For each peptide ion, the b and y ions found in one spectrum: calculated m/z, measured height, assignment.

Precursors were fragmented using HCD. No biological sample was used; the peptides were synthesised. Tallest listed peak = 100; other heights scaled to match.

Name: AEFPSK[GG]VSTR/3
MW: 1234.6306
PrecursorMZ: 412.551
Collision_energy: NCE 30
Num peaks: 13
175.119 8 y1
201.087 45 b2
276.167 5 y2
348.155 4 b3
352.706 4 y5²⁺
363.199 46 y3
396.222 6 y6²⁺
444.749 100 y7²⁺
462.267 42 y4
518.283 18 y8²⁺
704.405 13 y5
791.437 38 y6
888.490 14 y7

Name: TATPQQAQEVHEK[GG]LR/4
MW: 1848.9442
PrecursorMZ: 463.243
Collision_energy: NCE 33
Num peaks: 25
173.092 45 b2
175.119 21 y1
274.140 29 b3
288.203 14 y2
371.193 6 b4
398.725 73 y5²⁺
448.259 28 y6²⁺
499.251 16 b5
512.780 33 y7²⁺
526.278 23 y12³⁺
530.341 40 y3
559.285 10 b14³⁺
559.960 3 y13³⁺
576.810 28 y8²⁺
612.328 100 y9²⁺
627.310 10 b6
659.383 78 y4
676.357 17 y10²⁺
740.387 6 y11²⁺
788.913 7 y12²⁺
796.442 100 y5
895.511 33 y6
1024.553 27 y7
1152.612 8 y8
1223.649 3 y9

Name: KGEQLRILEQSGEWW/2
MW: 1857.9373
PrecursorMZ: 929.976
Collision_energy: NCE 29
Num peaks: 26
186.124 3 b2
205.097 13 y1
315.166 4 b3
391.176 43 y2
443.225 1 b4
534.314 2 b9²⁺
556.309 2 b5
577.241 2 y4
598.343 9 b10²⁺
641.859 9 b11²⁺
664.273 4 y5
670.370 14 b12²⁺
712.410 12 b6
734.891 100 b13²⁺
792.331 4 y6
825.494 8 b7
827.931 65 b14²⁺
837.418 2 y13²⁺
938.578 18 b8
1034.458 1 y8
1067.621 18 b9
1195.679 13 b10
1282.711 5 b11
1303.643 3 y10
1339.733 5 b12
1468.775 16 b13

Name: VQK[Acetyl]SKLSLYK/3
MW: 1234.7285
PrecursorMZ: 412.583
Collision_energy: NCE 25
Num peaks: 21
147.113 11 y1
228.134 10 b2
307.187 1 b5²⁺
310.176 9 y2
312.192 1 y5²⁺
363.729 1 b6²⁺
376.239 1 y6²⁺
398.240 4 b3
407.245 2 b7²⁺
419.755 7 y7²⁺
423.260 3 y3
463.787 1 b8²⁺
485.272 2 b4
504.808 100 y8²⁺
510.292 15 y4
568.837 79 y9²⁺
613.367 1 b5
623.376 9 y5
751.471 2 y6
838.503 7 y7
926.567 1 b8

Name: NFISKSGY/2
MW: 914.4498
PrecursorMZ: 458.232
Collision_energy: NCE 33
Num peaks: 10
182.081 21 y1
239.103 4 y2
262.119 24 b2
326.135 7 y3
327.676 1 y6²⁺
375.203 10 b3
454.230 25 y4
541.262 100 y5
654.346 62 y6
801.414 4 y7

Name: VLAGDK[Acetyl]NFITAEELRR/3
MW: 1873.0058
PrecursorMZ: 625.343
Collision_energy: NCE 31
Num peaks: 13
175.119 2 y1
213.160 11 b2
284.197 1 b3
437.741 1 y7²⁺
444.304 1 y3
494.283 2 y8²⁺
567.817 4 y9²⁺
624.838 8 y10²⁺
709.891 21 y11²⁺
767.405 7 y12²⁺
795.915 39 y13²⁺
831.434 100 y14²⁺
887.976 11 y15²⁺

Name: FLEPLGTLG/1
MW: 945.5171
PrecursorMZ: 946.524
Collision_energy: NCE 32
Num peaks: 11
189.123 8 y2
261.160 24 b2
347.193 7 y4
390.202 11 b3
460.277 4 y5
487.255 10 b4
557.329 100 y6
600.339 5 b5
657.361 8 b6
686.372 7 y7
758.408 11 b7

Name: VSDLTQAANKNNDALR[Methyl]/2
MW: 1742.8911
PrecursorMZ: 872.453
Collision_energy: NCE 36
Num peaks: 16
187.108 10 b2
189.135 49 y1
302.135 84 b3
373.256 64 y3
488.283 9 y4
550.794 6 y10²⁺
602.326 10 y5
665.347 8 y12²⁺
716.369 33 y6
779.403 7 y14²⁺
844.464 37 y7
958.506 61 y8
1029.544 92 y9
1100.581 100 y10
1228.639 41 y11
1329.687 48 y12

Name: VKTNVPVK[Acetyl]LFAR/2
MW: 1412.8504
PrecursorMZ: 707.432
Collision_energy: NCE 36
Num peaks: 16
175.119 8 y1
228.171 9 b2
246.156 1 y2
329.218 3 b3
393.224 2 y3
436.771 4 y7²⁺
443.261 3 b4
506.309 3 y4
542.330 2 b5
657.898 2 y11²⁺
676.414 5 y5
775.482 4 y6
872.535 100 y7
1085.647 19 y9
1168.709 4 b10
1186.694 42 y10

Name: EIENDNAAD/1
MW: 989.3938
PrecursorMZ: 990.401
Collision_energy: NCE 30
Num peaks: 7
243.134 81 b2
372.177 41 b3
601.246 76 b5
619.232 19 y6
715.289 28 b6
786.326 100 b7
857.364 22 b8

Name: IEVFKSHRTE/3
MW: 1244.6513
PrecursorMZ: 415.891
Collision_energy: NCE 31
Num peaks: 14
148.060 20 y1
243.134 27 b2
249.108 3 y2
271.638 3 y4²⁺
315.154 3 y5²⁺
379.201 38 y6²⁺
405.209 11 y3
452.735 65 y7²⁺
502.270 70 y8²⁺
542.268 25 y4
566.791 79 y9²⁺
629.300 100 y5
757.395 46 y6
904.464 23 y7

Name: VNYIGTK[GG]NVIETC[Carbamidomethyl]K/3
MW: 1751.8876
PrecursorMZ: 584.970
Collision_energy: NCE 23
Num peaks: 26
147.113 4 y1
214.119 50 b2
307.143 4 y2
325.663 5 y5²⁺
377.182 33 b3
408.191 9 y3
432.218 2 y7²⁺
445.740 3 b7²⁺
490.266 9 b4
502.762 3 b8²⁺
537.234 36 y4
552.296 8 b9²⁺
553.287 10 y8²⁺
603.811 9 y9²⁺
608.838 2 b10²⁺
632.322 75 y10²⁺
648.335 3 b6
650.318 60 y5
688.864 58 y11²⁺
749.386 9 y6
770.395 100 y12²⁺
827.417 42 y13²⁺
863.429 12 y7
890.473 5 b7
1103.584 5 b9
1263.636 6 y10

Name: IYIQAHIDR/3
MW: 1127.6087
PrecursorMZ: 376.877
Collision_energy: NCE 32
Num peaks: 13
175.119 57 y1
270.648 28 y4²⁺
277.155 15 b2
290.146 19 y2
306.167 15 y5²⁺
370.196 11 y6²⁺
403.230 35 y3
426.738 15 y7²⁺
508.270 4 y8²⁺
540.289 52 y4
611.326 100 y5
739.385 86 y6
852.469 8 y7